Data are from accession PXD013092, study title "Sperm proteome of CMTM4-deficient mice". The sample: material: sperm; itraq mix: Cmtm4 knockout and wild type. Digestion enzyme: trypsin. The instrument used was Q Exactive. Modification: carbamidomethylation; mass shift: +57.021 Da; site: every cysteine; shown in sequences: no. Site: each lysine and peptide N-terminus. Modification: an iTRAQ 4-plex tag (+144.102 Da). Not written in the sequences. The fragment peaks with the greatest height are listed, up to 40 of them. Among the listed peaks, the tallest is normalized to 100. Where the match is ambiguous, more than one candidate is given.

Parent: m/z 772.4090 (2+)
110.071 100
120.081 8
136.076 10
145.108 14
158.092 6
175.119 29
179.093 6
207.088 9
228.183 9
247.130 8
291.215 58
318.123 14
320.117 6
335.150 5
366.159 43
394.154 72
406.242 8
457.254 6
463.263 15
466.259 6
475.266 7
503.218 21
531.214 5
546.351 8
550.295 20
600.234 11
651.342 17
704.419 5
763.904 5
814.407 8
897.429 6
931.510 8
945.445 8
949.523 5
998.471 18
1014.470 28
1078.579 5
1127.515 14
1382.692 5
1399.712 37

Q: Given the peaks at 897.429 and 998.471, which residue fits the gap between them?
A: The spacing comes out at 101.042. That corresponds to threonine (T), residue mass 101.048.

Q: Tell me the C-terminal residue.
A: Arginine, R.

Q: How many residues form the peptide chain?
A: 11 amino acid residues.

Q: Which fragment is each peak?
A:
175.119 → y1
335.150 → y2
897.429 → y8
998.471 → y9
1127.515 → y10
546.351 → b2
704.419 → b4
949.523 → b7
475.266 → b7++
158.092 → y1-NH3
318.123 → y2-NH3
931.510 → b7-H2O
466.259 → b7-H2O++
1078.579 → b8-H2O
763.904 → p-NH3++
120.081 → F immonium
145.108 → intact tag

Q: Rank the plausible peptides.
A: KETGASSFLCR - 99%

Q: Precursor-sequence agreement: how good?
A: Taking 772.4107 as the calculated m/z, the error equals -2.2 ppm.

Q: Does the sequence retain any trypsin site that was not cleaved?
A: It contains 1, located after K1.

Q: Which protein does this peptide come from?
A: Tripeptidyl-peptidase 2 (Tpp2, Q64514), residues 19 to 29 (shared; other genes: 2).

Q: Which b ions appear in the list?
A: b2, b4 and b7.